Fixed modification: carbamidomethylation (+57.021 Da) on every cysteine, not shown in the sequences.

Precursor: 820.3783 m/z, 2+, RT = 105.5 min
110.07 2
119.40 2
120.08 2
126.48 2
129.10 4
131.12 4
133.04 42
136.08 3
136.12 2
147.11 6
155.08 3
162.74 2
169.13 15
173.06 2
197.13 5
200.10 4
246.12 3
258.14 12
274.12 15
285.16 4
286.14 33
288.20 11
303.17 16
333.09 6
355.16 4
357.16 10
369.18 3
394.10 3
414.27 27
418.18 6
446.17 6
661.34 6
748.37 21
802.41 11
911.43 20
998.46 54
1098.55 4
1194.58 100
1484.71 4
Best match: GDICPVSYSSCPGIK
Posterior probability: 99%
Not ruled out: none
PTMs: only the fixed ones; Monoisotopic mass: 1638.7382 Da; Precursor mass error: +2.4 ppm; From protein: Phosphatidylinositol polyphosphate 5-phosphatase type IV (INPP5E, Q9NRR6); Organism: Homo sapiens; Measured neutral mass: 1638.742 Da; Order not shown by the fragments: G1-D2, P5-V6, S10-C11, P12-I14
Marked peaks:
110.07 2 unknown
119.40 2 unknown
120.08 2 unknown
126.48 2 unknown
129.10 4 y1-H2O
131.12 4 unknown
133.04 42 imm. C(cam)
136.08 3 imm. Y
136.12 2 unknown
147.11 6 y1
155.08 3 internal PG
162.74 2 unknown
169.13 15 internal PV-CO
173.06 2 b2
197.13 5 internal PV
200.10 4 unknown
246.12 3 unknown
258.14 12 a3
274.12 15 internal IC
285.16 4 unknown
286.14 33 b3
288.20 11 unknown
303.17 16 unknown
333.09 6 unknown
355.16 4 unknown
357.16 10 internal CPV
369.18 3 unknown
394.10 3 unknown
414.27 27 y4
418.18 6 a4
446.17 6 b4
661.34 6 y6
748.37 21 y7
802.41 11 unknown
911.43 20 y8
998.46 54 y9
1098.55 4 unknown
1194.58 100 y11
1484.71 4 unknown

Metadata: Taxon: Homo sapiens. Digestion protease: trypsin. Fragmented by HCD.